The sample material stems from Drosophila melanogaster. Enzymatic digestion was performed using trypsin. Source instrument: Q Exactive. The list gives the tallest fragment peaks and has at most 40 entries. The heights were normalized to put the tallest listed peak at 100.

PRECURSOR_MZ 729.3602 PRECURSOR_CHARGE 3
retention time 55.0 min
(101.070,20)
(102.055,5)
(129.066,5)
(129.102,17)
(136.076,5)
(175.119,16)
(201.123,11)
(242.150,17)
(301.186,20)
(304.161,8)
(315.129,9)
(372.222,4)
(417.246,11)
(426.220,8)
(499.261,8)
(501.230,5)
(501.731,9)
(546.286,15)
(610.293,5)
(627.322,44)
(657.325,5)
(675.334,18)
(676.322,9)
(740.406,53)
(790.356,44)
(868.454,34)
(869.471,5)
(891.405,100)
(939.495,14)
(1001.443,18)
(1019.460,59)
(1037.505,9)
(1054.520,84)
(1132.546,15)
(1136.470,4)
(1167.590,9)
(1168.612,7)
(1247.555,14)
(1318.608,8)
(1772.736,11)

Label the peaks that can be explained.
[(175.119, "y1 +R"), (304.161, "y2 +E"), (417.246, "y3 +L"), (546.286, "y4 +E"), (675.334, "y5 +E"), (790.356, "y6 +D"), (891.405, "y7 +T"), (1019.460, "y8 +Q"), (1132.546, "y9 +I"), (1318.608, "y11 +AD"), (499.261, "b5"), (627.322, "b6 +Q"), (740.406, "b7 +L"), (868.454, "b8 +Q"), (939.495, "b9 +A"), (1054.520, "b10 +D"), (657.325, "y5-H2O"), (1001.443, "y8-H2O"), (501.230, "y8-H2O^2"), (610.293, "b6-NH3"), (426.220, "b8-NH3^2"), (1037.505, "b10-NH3"), (242.150, "QL internal"), (315.129, "QAD internal"), (101.070, "Imm-Q"), (102.055, "Imm-E")]

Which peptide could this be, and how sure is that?
KGGQQQLQADIQTDEELER (confidence 0.99)

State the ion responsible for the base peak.
For m/z 891.405, the assignment is y7: the last 7 residues (TDEELER), charge 1+.

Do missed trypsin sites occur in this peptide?
Missed cleavage count: 1; located after K1.

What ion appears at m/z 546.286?
That peak, m/z 546.286, is y4: the last 4 residues (ELER), charge 1+.

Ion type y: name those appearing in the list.
y1, y2, y3, y4, y5, y6, y7, y8, y9 and y11.